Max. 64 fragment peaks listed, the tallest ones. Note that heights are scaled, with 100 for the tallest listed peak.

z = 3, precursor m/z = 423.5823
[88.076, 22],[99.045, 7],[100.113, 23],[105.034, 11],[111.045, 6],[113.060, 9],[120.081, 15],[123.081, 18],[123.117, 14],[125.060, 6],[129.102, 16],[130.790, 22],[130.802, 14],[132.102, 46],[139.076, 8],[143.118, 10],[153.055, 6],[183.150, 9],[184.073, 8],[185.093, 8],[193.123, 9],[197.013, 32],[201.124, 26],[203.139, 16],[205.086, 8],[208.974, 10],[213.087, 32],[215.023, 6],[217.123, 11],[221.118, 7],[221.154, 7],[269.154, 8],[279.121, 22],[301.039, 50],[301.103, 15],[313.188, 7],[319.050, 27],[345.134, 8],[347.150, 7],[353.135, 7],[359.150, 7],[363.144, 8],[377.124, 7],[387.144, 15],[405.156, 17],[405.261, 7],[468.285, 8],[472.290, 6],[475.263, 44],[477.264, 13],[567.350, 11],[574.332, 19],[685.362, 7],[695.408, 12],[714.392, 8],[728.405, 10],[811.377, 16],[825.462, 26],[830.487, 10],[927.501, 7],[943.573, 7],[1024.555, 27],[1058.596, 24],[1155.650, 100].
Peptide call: LPDLQRSKQAL, probability 99%
Molecular formula: C55H97N17O17
Error: +0.2 ppm
Intensity explained: 22%
Bond coverage: 6 of 10
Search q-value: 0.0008
From protein: Biogenesis of lysosome-related organelles complex 1 subunit 6 (BLOC1S6, Q9UL45)
Position in protein: 61-71
Protein's organism: Homo sapiens
Observed mass: 1267.725 Da
Residues whose order the peaks leave open: Q5-Q9
Fragment assignments: 1155.650 (y_10) | 132.102 (y_1) | 1058.596 (y_9) | 203.139 (y_2) | 830.487 (y_7) | 183.150 (a_2) | 943.573 (y_8) | 313.188 (y_3-H2O) | 472.290 (y_8++)
Likely also present: KPIEVQVGGRSV (3+, m/z 423.58): 468.285 (b_4) | 475.263 (y_5) | 567.350 (b_5) | 574.332 (y_6) | 695.408 (b_6)

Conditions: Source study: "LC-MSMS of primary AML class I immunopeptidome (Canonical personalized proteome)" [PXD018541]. The material is from Homo sapiens. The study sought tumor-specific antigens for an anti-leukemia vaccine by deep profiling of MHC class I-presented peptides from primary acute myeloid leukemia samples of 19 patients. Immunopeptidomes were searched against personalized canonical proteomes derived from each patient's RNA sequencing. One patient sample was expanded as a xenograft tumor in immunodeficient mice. Sample details: material: leukemic blasts; clinical group: acute myeloid leukemia; extract: MHC class I peptides. Prep note: protease digestion skipped. Data acquired on Q Exactive HF.